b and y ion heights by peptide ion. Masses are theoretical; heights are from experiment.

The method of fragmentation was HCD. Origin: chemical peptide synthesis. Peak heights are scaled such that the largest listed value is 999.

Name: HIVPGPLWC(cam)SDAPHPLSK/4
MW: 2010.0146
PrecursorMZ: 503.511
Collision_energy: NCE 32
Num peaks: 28
147.113 50 y1
234.145 100 y2
251.150 140 b2
291.174 30 y5^2
301.176 70 b6^2
339.700 50 y6^2
347.229 20 y3
350.219 260 b3
371.178 10 y10^3
375.219 40 y7^2
432.732 20 y8^2
433.205 30 y11^3
444.282 350 y4
450.758 20 b8^2
476.248 80 y9^2
504.293 999 b5
556.264 190 y10^2
581.341 40 y5
601.346 20 b6
649.303 100 y11^2
678.393 230 y6
705.845 20 y12^2
714.430 260 b7
749.430 90 y7
864.457 80 y8
900.509 20 b8
951.489 180 y9
1111.520 100 y10

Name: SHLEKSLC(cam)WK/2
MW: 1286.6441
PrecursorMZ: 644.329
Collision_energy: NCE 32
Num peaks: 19
147.113 100 y1
225.098 999 b2
333.192 150 y2
338.182 330 b3
467.225 150 b4
493.223 160 y3
532.284 30 y8^2
571.277 20 b9^2
595.320 40 b5
600.813 240 y9^2
606.307 50 y4
682.352 30 b6
693.339 170 y5
795.436 40 b7
821.434 160 y6
950.476 340 y7
955.467 80 b8
1063.560 569 y8
1141.546 40 b9

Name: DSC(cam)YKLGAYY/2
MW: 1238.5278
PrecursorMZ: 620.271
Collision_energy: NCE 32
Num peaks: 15
182.081 999 y1
203.066 160 b2
345.145 450 y2
363.097 290 b3
519.242 30 y8^2
526.160 90 b4
586.287 50 y5
654.255 30 b5
714.382 310 y6
767.339 140 b6
824.361 120 b7
877.445 320 y7
895.398 380 b8
1037.476 120 y8
1058.461 90 b9

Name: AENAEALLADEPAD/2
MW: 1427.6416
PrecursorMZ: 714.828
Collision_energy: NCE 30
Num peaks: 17
134.045 30 y1
201.087 50 b2
205.082 80 y2
302.135 999 y3
315.130 90 b3
386.167 80 b4
431.177 50 y4
515.210 50 b5
586.247 60 b6
617.241 50 y6
699.331 130 b7
730.325 80 y7
812.415 70 b8
843.409 30 y8
883.452 30 b9
998.479 30 b10
1127.521 30 b11

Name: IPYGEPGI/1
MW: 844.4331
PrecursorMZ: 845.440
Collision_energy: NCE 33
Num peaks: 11
189.123 90 y2
211.144 290 b2
286.176 999 y3
374.207 90 b3
415.219 20 y4
431.229 210 b4
560.271 559 b5
635.304 10 y6
657.324 20 b6
714.346 60 b7
732.356 240 y7

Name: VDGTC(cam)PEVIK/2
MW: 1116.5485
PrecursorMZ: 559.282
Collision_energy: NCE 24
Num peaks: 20
147.113 180 y1
215.103 589 b2
260.197 140 y2
272.124 120 b3
359.265 50 y3
373.172 110 b4
373.199 80 y6^2
423.723 40 y7^2
452.234 170 y8^2
488.308 10 y4
509.747 120 y9^2
533.202 60 b5
585.361 609 y5
745.391 669 y6
759.298 30 b7
846.439 140 y7
858.366 50 b8
903.460 999 y8
971.450 50 b9
1018.487 639 y9

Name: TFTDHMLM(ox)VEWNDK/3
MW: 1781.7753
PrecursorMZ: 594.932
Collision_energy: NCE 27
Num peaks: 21
147.113 70 y1
249.123 180 b2
262.140 40 y2
376.183 50 y3
423.694 20 b7^2
469.208 10 y7^2
497.212 60 b8^2
562.262 230 y4
602.257 20 b5
659.800 140 y10^2
691.305 190 y5
717.313 100 y11^2
733.297 40 b6
767.837 999 y12^2
790.373 190 y6
841.371 130 y13^2
846.381 70 b7
937.408 90 y7
993.417 60 b8
1050.492 70 y8
1181.533 50 y9

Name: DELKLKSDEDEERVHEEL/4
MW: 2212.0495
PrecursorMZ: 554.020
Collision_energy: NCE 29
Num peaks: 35
132.102 509 y1
245.077 729 b2
261.145 70 y2
358.161 70 b3
364.221 20 b6^2
390.187 50 y3
391.711 50 y6^2
407.737 70 b7^2
456.233 280 y7^2
465.251 130 b8^2
486.256 50 b4
520.754 410 y8^2
527.246 50 y4
529.921 70 b13^3
538.913 70 y13^3
576.608 130 y14^3
578.267 110 y9^2
587.285 130 b10^2
608.630 649 b15^3
619.306 460 y15^3
626.314 30 y5
642.789 190 y10^2
651.645 739 b16^3
651.807 90 b11^2
657.001 999 y16^3
694.659 879 b17^3
700.015 50 y17^3
700.302 120 y11^2
727.435 60 b6
743.818 400 y12^2
807.866 150 y13^2
843.913 110 b14^2
864.408 160 y14^2
912.442 100 b15^2
928.455 30 y15^2

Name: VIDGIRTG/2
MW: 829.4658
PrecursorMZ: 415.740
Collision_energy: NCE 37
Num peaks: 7
177.087 10 y2
213.160 60 b2
333.188 40 y3
446.272 30 y4
503.294 999 y5
618.321 989 y6
731.405 220 y7

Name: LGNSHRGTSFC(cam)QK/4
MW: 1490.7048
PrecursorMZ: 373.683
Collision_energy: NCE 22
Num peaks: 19
147.113 10 y1
275.171 10 y2
291.639 10 y4^2
304.155 10 b9^3
374.182 140 y9^3
403.193 40 y10^3
412.212 20 b8^2
435.202 180 y3
441.207 50 y11^3
449.207 30 b12^3
455.728 190 b9^2
460.214 999 y12^3
492.240 30 y8^2
529.262 40 b10^2
560.769 40 y9^2
582.270 40 y4
604.285 90 y10^2
609.278 20 b11^2
669.302 10 y5

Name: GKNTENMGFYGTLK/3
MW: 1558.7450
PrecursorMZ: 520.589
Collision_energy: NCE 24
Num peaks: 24
147.113 60 y1
186.124 50 b2
260.197 40 y2
291.168 90 y5^2
322.654 50 b6^2
361.245 10 y3
364.703 110 y6^2
388.174 60 b7^2
393.213 40 y7^2
416.685 20 b8^2
418.266 270 y4
458.733 60 y8^2
490.219 20 b9^2
515.755 20 y9^2
530.257 100 b5
581.329 739 y5
644.300 310 b6
728.398 390 y6
775.340 50 b7
785.419 999 y7
832.362 110 b8
916.460 100 y8
979.430 50 b9
1030.503 30 y9

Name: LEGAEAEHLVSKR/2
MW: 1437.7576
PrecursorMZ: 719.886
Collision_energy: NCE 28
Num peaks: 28
175.119 260 y1
243.134 180 b2
300.155 140 b3
303.214 40 y2
370.232 30 y6^2
371.193 80 b4
390.246 310 y3
470.272 70 y8^2
489.314 200 y4
500.235 60 b5
534.793 120 y9^2
570.312 110 y10^2
571.272 50 b6
598.823 999 y11^2
602.398 180 y5
663.344 360 y12^2
700.315 80 b7
739.457 360 y6
837.374 90 b8
868.500 190 y7
939.537 320 y8
950.458 110 b9
1049.526 140 b10
1068.580 200 y9
1136.558 40 b11
1139.617 60 y10
1196.638 220 y11
1264.653 60 b12

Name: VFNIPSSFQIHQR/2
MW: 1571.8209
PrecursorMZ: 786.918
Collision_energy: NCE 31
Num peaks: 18
175.119 30 y1
247.144 160 b2
303.178 20 y2
361.187 430 b3
440.236 40 y3
458.243 10 y7^2
474.271 30 b4
501.759 10 y8^2
550.286 160 y9^2
553.320 20 y4
606.828 20 y10^2
681.379 20 y5
828.448 20 y6
915.480 30 y7
1002.512 70 y8
1099.564 999 y9
1212.648 30 y10
1326.691 30 y11